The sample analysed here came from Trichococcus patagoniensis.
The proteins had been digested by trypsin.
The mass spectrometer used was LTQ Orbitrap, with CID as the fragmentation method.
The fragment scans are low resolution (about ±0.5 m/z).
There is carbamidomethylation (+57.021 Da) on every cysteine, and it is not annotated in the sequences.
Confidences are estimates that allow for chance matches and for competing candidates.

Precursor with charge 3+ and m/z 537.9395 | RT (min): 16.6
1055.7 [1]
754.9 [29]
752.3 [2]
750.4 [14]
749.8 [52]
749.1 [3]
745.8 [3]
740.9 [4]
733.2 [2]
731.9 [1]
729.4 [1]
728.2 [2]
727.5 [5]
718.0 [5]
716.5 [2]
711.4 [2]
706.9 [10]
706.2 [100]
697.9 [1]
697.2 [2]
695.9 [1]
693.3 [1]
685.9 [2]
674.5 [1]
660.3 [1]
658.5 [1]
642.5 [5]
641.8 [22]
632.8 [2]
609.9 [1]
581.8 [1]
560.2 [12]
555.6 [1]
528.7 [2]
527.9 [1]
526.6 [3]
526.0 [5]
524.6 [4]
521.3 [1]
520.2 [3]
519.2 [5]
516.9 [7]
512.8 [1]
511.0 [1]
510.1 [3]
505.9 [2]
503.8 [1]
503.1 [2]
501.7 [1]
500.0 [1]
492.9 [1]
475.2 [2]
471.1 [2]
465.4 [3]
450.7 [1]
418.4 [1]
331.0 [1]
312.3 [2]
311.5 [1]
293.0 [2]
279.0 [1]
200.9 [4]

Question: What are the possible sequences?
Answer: LSEYAM(ox)QLQEKQK (99%)

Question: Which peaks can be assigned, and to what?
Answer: 200.9 -> b2 | 475.2 -> b4-H2O | 560.2 -> y9(2+) | 641.8 -> y10(2+) | 706.2 -> y11(2+) | 711.4 -> b6 | 733.2 -> b12(2+) | 740.9 -> y12-H2O(2+) | 749.8 -> y12(2+)

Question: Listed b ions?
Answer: b2, b6 and b12.

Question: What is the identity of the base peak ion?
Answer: The peak at m/z 706.2 is the ion y11(2+), which here means the last 11 residues (EYAMQLQEKQK), charge 2+.

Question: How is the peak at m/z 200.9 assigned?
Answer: At m/z 200.9 the ion is b2, which denotes the first 2 residues (LS), charge 1+.

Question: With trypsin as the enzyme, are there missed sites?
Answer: 1 altogether: after K11.